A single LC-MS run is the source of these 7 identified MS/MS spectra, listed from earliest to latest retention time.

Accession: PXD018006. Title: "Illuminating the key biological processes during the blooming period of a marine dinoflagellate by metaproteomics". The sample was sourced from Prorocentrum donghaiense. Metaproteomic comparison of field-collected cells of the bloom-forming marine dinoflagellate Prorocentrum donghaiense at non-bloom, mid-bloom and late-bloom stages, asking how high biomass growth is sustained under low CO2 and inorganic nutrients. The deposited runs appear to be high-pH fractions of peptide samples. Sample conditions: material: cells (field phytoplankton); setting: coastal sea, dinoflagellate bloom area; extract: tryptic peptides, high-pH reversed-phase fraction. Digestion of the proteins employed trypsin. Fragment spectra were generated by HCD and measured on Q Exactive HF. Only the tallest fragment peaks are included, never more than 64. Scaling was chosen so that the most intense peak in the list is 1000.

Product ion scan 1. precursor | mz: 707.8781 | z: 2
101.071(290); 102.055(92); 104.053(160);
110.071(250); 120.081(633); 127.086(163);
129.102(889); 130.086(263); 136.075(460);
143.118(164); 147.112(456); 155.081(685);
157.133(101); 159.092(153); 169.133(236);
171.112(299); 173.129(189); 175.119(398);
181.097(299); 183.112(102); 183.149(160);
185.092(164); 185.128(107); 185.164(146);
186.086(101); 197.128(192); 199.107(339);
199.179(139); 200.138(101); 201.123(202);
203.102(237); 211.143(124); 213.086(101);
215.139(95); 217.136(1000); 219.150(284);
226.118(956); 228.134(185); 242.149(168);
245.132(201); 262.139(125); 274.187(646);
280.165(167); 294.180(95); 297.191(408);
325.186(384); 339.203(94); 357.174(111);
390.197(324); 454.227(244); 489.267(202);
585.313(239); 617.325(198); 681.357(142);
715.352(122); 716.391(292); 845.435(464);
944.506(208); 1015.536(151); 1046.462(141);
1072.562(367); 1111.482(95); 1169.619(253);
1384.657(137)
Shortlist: {"MLPGAVEVQVGADK with an M+1 precursor": 0.99}
Assignments:
101.071  imm(Q)
102.055  imm(E)
104.053  imm(M)
129.102  y1-H2O
130.086  y1-NH3
147.112  y1
217.136  a2
226.118  internal PGA
228.134  internal GAV
245.132  b2
262.139  y2
325.186  internal PGAV
339.203  internal LPGA
357.174  internal EVQ
390.197  y4
454.227  internal PGAVE
489.267  y5
585.313  y12++
617.325  y6
716.391  y7
845.435  y8
944.506  y9
1015.536  y10
1072.562  y11
1169.619  y12

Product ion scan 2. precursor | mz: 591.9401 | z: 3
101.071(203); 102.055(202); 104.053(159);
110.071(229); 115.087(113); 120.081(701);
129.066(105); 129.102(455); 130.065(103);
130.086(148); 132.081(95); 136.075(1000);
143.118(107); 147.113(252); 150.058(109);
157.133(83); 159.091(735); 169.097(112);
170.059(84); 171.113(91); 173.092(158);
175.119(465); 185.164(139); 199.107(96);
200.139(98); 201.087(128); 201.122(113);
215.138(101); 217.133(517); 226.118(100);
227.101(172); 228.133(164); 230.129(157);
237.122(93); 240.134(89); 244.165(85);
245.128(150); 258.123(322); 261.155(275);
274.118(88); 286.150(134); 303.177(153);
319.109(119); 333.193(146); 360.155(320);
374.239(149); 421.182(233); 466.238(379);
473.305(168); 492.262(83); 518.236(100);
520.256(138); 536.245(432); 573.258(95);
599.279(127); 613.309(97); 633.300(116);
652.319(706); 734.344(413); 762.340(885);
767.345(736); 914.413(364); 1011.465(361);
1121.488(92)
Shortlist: {"YTRDPEPFDWYQR with an M+1 precursor": 0.99}
Assignments:
101.071  imm(Q)
102.055  imm(E)
120.081  imm(F)
136.075  imm(Y)
159.091  imm(W)
175.119  y1
199.107  internal PE-CO
217.133  internal PF-CO
227.101  internal PE
237.122  a2
245.128  internal PF
286.150  y2-NH3
303.177  y2
360.155  internal PFD
466.238  y3
518.236  b4-H2O
536.245  b4
633.300  b5
652.319  y4
734.344  a6
762.340  b6
767.345  y5
914.413  y6
1011.465  y7
1121.488  b9

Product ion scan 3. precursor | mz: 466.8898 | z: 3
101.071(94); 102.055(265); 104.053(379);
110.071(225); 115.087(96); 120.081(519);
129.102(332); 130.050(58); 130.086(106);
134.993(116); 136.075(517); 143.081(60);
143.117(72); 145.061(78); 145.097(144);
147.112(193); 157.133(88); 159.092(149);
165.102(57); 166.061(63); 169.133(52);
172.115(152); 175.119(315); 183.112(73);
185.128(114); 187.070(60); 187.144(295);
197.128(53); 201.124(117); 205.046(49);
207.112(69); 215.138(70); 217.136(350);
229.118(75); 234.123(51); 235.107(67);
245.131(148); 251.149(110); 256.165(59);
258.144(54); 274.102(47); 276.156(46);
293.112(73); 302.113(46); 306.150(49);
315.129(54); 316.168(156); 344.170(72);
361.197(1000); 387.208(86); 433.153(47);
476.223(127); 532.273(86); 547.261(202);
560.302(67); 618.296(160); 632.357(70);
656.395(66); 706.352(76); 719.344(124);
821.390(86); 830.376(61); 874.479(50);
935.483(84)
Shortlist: {"MLAAYETAADWR with an M+1 precursor": 0.99}
Assignments:
102.055  imm(E)
104.053  imm(M)
115.087  internal AA-CO
136.075  imm(Y)
143.081  internal AA
157.133  internal LA-CO
159.092  imm(W)
175.119  y1
185.128  internal LA
187.070  internal AD
207.112  internal AY-CO
217.136  a2
235.107  internal AY
245.131  b2
256.165  internal LAA
293.112  internal YE
302.113  internal DW
316.168  b3
344.170  y2-NH3
361.197  y2
387.208  b4
476.223  y3
547.261  y4
618.296  y5
719.344  y6
830.376  y7-H2O

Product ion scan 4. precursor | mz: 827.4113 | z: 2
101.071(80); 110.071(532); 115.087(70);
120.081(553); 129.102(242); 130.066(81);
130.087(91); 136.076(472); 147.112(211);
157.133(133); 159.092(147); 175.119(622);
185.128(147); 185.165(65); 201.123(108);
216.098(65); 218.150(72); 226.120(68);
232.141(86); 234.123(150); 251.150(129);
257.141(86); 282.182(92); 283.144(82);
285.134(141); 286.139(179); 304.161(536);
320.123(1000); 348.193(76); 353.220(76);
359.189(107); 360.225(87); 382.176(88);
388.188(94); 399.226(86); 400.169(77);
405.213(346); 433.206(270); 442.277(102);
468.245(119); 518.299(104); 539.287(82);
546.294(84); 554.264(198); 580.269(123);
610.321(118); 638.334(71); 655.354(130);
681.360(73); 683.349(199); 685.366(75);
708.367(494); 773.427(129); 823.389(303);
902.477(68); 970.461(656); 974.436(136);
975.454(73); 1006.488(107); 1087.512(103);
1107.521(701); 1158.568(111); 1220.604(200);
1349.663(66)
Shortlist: {"FGDLLHFDKFEER with an M+1 precursor": 0.99}
Assignments:
110.071  imm(H)
120.081  imm(F)
175.119  y1
251.150  internal LH
257.141  internal HF-CO
285.134  internal HF
286.139  internal GDL
304.161  y2
320.123  b3
399.226  internal GDLL
405.213  a4
433.206  b4
518.299  a5
546.294  b5
554.264  y8++
580.269  y4
655.354  a6
683.349  b6
708.367  y5
823.389  y6
970.461  y7
1107.521  y8
1220.604  b10

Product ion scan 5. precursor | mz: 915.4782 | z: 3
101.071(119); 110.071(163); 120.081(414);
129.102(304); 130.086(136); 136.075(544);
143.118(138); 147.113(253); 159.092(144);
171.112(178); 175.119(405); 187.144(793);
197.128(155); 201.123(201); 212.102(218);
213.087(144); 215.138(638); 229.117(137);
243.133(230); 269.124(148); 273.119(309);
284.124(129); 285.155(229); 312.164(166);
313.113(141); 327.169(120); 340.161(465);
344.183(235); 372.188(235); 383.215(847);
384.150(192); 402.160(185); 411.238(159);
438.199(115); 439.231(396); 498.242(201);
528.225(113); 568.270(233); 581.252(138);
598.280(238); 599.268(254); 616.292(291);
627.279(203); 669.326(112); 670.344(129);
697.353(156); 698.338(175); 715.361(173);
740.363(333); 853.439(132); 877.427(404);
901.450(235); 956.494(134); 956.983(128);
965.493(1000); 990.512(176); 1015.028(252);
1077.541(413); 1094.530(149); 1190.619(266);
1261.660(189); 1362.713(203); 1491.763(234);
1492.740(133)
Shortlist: {"TLESNAVVPGGGAVETALSLHLEDHAR with an M+1 precursor": 0.99}
Assignments:
110.071  imm(H)
143.118  internal AV-CO
171.112  internal AV
175.119  y1
187.144  a2
197.128  b2-H2O
201.123  internal LS
212.102  internal PGG
215.138  b2
229.117  internal VE
243.133  internal LE
269.124  internal PGGG
273.119  internal SNA
285.155  internal NAV
340.161  internal PGGGA
344.183  b3
372.188  internal SNAV
383.215  y3
402.160  internal ESNA
439.231  internal PGGGAV
498.242  y4
528.225  b5-NH3
598.280  b6-H2O
599.268  b6-NH3
616.292  b6
627.279  y5
697.353  b7-H2O
698.338  b7-NH3
715.361  b7
740.363  y6
877.427  y7
956.494  y19-H2O++
956.983  y19-NH3++
965.493  y19++
990.512  y8
1015.028  y20++
1077.541  y9
1190.619  y10
1261.660  y11
1362.713  y12
1491.763  y13

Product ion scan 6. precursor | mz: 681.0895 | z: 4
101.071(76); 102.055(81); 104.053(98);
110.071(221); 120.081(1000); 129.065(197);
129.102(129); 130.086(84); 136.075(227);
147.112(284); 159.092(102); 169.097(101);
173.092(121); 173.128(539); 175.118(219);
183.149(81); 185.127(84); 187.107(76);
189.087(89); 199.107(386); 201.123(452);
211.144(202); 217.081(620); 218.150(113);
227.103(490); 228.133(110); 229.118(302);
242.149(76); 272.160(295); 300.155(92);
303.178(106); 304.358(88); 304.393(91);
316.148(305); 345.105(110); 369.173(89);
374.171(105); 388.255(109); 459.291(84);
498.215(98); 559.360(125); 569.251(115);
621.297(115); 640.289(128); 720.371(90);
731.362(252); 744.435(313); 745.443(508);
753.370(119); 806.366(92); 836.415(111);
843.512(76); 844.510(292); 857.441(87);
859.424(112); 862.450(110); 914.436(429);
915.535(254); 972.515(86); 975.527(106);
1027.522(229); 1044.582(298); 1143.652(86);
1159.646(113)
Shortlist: {"LPAAEEAATPEFVETHLGHVMESVR with an M+1 precursor": 0.90}
Assignments:
102.055  imm(E)
104.053  imm(M)
110.071  imm(H)
120.081  imm(F)
175.118  y1
183.149  a2
211.144  b2
316.148  internal ESV
369.173  internal PAAE
374.171  internal PEF
498.215  internal PAAEE
569.251  internal PAAEEA
621.297  y5
720.371  y6
753.370  b8
836.415  b9-H2O
857.441  y7
914.436  y8
1027.522  y9

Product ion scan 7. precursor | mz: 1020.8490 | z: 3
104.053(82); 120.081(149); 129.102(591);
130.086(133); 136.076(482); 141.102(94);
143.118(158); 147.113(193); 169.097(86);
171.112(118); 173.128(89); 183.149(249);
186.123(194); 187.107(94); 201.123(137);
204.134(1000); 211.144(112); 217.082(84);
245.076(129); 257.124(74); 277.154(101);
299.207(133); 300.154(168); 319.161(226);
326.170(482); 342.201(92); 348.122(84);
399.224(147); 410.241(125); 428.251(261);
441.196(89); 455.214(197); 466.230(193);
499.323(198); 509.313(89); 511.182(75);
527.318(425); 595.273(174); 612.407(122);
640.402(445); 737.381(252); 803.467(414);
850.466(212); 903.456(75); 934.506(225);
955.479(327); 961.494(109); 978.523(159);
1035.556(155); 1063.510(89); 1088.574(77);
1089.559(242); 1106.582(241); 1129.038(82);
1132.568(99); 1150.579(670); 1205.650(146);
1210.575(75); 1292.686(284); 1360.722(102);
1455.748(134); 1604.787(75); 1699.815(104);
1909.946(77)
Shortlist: {"KGLEVLYMTDPIDEYTVQQLKEFDGK with an M+1 precursor": 0.98}
Assignments:
104.053  imm(M)
120.081  imm(F)
129.102  y1-H2O
130.086  y1-NH3
136.076  imm(Y)
141.102  b3-H2O++
143.118  internal GL-CO
147.113  y1
169.097  b2-NH3
171.112  internal GL
173.128  internal TV-CO
183.149  internal PI-CO
186.123  b2
187.107  y2-NH3
201.123  internal TV
204.134  y2
211.144  internal PI
217.082  internal TD
245.076  internal DE
257.124  internal QQ
277.154  internal LY
299.207  b3
300.154  internal GLE
319.161  y3
326.170  internal DPI
342.201  internal LEV
348.122  internal MTD
399.224  internal GLEV
410.241  b4-H2O
428.251  b4
441.196  internal DPID
455.214  internal PIDE
466.230  y4
499.323  a5
509.313  b5-H2O
511.182  internal YMTD
527.318  b5
595.273  y5
612.407  a6
640.402  b6
803.467  b7
934.506  b8
955.479  y16++
1035.556  b9
1063.510  y18++
1129.038  y19++
1132.568  b10-H2O
1150.579  b10
1210.575  y20++
1292.686  y11
1360.722  b12
1455.748  y12
1604.787  b14
1699.815  y14
1909.946  y16